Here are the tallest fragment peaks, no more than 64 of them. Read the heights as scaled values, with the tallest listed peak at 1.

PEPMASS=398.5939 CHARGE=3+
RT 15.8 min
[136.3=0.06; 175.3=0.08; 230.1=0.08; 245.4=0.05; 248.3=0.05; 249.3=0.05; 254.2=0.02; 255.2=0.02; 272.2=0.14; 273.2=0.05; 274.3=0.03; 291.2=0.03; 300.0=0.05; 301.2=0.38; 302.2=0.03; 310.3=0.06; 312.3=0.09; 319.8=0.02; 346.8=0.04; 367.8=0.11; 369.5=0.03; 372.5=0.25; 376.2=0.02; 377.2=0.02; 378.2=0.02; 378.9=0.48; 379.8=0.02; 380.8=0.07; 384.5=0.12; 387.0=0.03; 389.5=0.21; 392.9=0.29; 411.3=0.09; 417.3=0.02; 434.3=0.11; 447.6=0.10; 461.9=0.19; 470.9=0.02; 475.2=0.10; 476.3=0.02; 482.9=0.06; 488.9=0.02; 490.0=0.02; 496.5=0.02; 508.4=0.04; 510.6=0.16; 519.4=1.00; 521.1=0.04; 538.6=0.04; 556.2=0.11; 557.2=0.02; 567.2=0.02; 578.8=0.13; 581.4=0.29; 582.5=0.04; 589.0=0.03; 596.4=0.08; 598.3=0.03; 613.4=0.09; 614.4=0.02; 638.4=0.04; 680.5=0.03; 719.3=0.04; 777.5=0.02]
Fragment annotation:
| m/z | ion |
|---|---|
| 175.3 | y1 |
| 272.2 | y2 |
| 598.3 | y4 |
| 447.6 | y7^2 |
| 301.2 | b1 |
| 596.4 | b4 |
| 461.9 | b6^2 |
| 510.6 | b7^2 |
| 254.2 | y2-H2O |
| 255.2 | y2-NH3 |
| 411.3 | y3-NH3 |
| 581.4 | y4-NH3 |
| 392.9 | prec-H2O^3 |
| 582.5 | y4-NH3 M+1 |
Possible peptides:
  [TMT6plex]-AVPVK[Acetyl]RPR: 85%
PTMs: a TMT 6/10/11-plex tag on the N-terminus and acetylation on K5 | Chemical formula: C51[13C]4H97N16[15N]O12 | Monoisotopic mass: 1192.7607 Da | Share of listed intensity explained: 32% | Backbone bonds with an ion: 4 of 7 | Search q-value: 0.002 | Protein: RNA-binding protein Raly (RALY, Q9UKM9) | Position in protein: 142-149 | Taxon: Homo sapiens

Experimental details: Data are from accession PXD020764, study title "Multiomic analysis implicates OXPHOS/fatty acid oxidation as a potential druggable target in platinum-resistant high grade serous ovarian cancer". The sample material stems from Homo sapiens. Sample details: material: cells; health: high grade serous ovarian cancer; extract: acetyl-lysine peptide enrichment (acetylome); multiplexed conditions: cell line pairs (platinum-sensitive and resistant), carboplatin 8 h, 24 h or vehicle, plus bridge channel. The protein sample was treated with trypsin for digestion. These are CID spectra acquired on Orbitrap Fusion. Fragment m/z values are accurate only to about 0.5.